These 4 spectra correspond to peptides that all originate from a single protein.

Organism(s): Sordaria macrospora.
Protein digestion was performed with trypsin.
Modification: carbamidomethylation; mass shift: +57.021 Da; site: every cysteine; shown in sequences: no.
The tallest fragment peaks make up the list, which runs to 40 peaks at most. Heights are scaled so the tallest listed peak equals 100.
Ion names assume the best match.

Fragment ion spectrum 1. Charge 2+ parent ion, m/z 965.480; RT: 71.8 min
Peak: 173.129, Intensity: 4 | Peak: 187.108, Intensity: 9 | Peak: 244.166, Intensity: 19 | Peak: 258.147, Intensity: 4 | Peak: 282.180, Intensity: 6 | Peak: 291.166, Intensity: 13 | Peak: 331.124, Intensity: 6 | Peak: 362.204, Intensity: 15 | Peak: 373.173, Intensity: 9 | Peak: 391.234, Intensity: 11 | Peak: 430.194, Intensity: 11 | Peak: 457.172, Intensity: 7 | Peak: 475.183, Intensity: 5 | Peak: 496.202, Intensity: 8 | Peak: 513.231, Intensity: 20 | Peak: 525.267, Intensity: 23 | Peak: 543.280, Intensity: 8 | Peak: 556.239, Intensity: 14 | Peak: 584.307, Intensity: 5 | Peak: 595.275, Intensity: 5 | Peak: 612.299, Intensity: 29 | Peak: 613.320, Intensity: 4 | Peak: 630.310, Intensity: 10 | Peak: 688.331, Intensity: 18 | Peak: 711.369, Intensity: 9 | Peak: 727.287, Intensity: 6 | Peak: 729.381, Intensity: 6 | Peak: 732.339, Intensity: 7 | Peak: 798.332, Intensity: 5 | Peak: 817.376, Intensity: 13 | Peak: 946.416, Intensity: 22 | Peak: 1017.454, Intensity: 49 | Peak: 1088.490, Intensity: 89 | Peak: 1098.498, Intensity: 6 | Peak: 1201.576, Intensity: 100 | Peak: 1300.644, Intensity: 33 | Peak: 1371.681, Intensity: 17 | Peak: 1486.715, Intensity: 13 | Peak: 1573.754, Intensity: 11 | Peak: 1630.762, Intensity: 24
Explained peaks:
m/z 291.166: y(3)
m/z 362.204: y(4)
m/z 525.267: y(5)
m/z 688.331: y(6)
m/z 817.376: y(7)
m/z 946.416: y(8)
m/z 1017.454: y(9)
m/z 1088.490: y(10)
m/z 1201.576: y(11)
m/z 1300.644: y(12)
m/z 1371.681: y(13)
m/z 1486.715: y(14)
m/z 1573.754: y(15)
m/z 1630.762: y(16)
m/z 187.108: b(2)
m/z 630.310: b(7)
m/z 729.381: b(8)
m/z 282.180: b(3)-H2O
m/z 612.299: b(7)-H2O
m/z 711.369: b(8)-H2O
m/z 258.147: int(SIG)
m/z 331.124: int(GSDA)
m/z 373.173: int(IGSD)
Peptide matches:
1) VSIGSDAVIAAEEYYASGK	confident, 99%

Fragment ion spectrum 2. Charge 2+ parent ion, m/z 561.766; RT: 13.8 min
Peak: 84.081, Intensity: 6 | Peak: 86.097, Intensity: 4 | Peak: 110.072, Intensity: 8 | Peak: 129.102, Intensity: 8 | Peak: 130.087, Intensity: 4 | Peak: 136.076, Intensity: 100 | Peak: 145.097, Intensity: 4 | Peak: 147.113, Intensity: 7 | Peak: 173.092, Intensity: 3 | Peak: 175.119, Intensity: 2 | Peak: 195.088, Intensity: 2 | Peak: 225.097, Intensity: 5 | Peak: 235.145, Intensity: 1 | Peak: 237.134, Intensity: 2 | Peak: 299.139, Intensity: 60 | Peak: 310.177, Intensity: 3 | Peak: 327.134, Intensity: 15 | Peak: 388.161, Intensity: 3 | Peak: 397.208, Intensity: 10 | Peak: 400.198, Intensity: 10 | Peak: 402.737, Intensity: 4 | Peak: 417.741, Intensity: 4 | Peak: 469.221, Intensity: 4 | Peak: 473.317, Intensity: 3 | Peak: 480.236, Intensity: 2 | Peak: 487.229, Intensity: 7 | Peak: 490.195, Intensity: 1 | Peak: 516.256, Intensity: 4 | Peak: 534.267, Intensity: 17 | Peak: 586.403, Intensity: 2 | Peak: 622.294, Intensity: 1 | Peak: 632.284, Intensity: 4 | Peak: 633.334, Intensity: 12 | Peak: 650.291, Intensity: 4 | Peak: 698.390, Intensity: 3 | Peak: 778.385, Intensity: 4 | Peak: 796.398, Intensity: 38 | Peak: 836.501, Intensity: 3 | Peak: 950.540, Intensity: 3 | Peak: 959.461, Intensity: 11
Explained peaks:
m/z 147.113: y(1)
m/z 310.177: y(2)
m/z 397.208: y(3)
m/z 534.267: y(4)
m/z 633.334: y(5)
m/z 796.398: y(6)
m/z 959.461: y(7)
m/z 480.236: y(7)++
m/z 327.134: b(2)
m/z 490.195: b(3)
m/z 129.102: y(1)-H2O
m/z 130.087: y(1)-NH3
m/z 516.256: y(4)-H2O
m/z 778.385: y(6)-H2O
m/z 299.139: a(2)
m/z 225.097: int(HS)
m/z 237.134: int(VH)
m/z 388.161: int(HSY)
m/z 400.198: int(YVH)
m/z 487.229: int(YVHS)
m/z 84.081: imm(K-NH3)
m/z 110.072: imm(H)
m/z 136.076: imm(Y)
Peptide matches:
1) YYYVHSYK	confident, 99%

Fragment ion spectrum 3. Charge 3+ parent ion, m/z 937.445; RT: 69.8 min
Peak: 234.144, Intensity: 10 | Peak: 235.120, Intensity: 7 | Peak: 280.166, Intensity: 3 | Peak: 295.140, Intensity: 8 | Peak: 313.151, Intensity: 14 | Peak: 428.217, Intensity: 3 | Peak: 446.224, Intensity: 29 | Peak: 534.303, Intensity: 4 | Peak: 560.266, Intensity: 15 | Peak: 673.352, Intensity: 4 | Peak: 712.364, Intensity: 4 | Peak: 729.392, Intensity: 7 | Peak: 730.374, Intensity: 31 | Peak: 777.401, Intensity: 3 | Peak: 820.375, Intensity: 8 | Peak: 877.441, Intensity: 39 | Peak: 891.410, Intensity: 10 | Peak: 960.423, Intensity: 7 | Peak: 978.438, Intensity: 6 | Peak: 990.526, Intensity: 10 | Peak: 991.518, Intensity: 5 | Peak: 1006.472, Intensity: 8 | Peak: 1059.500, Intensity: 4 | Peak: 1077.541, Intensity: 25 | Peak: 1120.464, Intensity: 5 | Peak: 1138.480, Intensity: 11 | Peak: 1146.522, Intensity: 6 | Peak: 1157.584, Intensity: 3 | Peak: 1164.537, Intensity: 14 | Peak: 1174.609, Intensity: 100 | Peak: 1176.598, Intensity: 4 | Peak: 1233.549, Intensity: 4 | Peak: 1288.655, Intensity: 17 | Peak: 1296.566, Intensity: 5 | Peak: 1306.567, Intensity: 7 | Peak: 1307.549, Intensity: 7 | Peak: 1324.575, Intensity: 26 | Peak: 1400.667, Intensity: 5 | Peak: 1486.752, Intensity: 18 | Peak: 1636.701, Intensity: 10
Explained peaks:
m/z 234.144: y(2)
m/z 446.224: y(4)
m/z 560.266: y(5)
m/z 673.352: y(6)
m/z 730.374: y(7)
m/z 877.441: y(8)
m/z 990.526: y(9)
m/z 1174.609: y(11)
m/z 1288.655: y(12)
m/z 1486.752: y(14)
m/z 534.303: b(5)
m/z 777.401: b(7)
m/z 1006.472: b(9)
m/z 1164.537: b(11)
m/z 1324.575: b(12)
m/z 1636.701: b(15)
m/z 428.217: y(4)-H2O
m/z 712.364: y(7)-H2O
m/z 1157.584: y(11)-NH3
m/z 1059.500: b(10)-H2O
m/z 1146.522: b(11)-H2O
m/z 1306.567: b(12)-H2O
m/z 1307.549: b(12)-NH3
m/z 235.120: int(PH)
m/z 295.140: int(PTN-H2O)
m/z 313.151: int(PTN)
Peptide matches:
1) SVPHIGWNDASCPTNPSLFGLNPDSK	confident, 99%

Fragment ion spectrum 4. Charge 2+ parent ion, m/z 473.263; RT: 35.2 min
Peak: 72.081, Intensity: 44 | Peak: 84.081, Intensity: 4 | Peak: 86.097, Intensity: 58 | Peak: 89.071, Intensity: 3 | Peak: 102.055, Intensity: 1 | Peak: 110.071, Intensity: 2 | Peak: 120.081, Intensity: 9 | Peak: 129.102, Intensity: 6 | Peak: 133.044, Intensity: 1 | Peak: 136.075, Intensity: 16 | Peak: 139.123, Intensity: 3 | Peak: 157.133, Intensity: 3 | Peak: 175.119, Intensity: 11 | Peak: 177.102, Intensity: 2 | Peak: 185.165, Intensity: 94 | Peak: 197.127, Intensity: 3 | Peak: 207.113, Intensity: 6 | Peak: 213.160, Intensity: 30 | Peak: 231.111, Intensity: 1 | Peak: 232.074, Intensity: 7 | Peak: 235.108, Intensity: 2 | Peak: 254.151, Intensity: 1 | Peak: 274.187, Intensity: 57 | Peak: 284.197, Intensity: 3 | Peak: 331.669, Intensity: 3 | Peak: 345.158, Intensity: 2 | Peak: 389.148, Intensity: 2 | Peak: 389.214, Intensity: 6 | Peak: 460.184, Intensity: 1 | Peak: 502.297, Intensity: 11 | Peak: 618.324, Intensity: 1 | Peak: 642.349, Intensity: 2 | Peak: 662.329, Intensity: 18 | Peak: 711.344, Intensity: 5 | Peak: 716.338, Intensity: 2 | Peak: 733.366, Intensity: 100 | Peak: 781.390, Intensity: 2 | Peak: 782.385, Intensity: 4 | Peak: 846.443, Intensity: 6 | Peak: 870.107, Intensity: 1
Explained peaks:
m/z 175.119: y(1)
m/z 274.187: y(2)
m/z 389.214: y(3)
m/z 502.297: y(4)
m/z 662.329: y(5)
m/z 331.669: y(5)++
m/z 733.366: y(6)
m/z 846.443: y(7)
m/z 213.160: b(2)
m/z 284.197: b(3)
m/z 716.338: y(6)-NH3
m/z 185.165: a(2)
m/z 232.074: int(AC)
m/z 345.158: int(IAC)
m/z 389.148: int(CLD)
m/z 460.184: int(ACLD)
m/z 72.081: imm(V)
m/z 86.097: imm(L/I)
m/z 133.044: imm(C(cam))
Peptide matches:
1) VIACLDVR	confident, 99%

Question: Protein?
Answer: Imidazole glycerol phosphate synthase hisHF (SMACR_06935, A0A8S8ZRT9).

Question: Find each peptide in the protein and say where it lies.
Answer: SVPHIGWNDASCPTNPSLFGLNPDSK (116-141), YYYVHSYK (142-149), VIACLDVR (237-244), VSIGSDAVIAAEEYYASGK (358-376).

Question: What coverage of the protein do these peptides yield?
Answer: The sequence coverage is 61 of 551 residues, equal to 11%.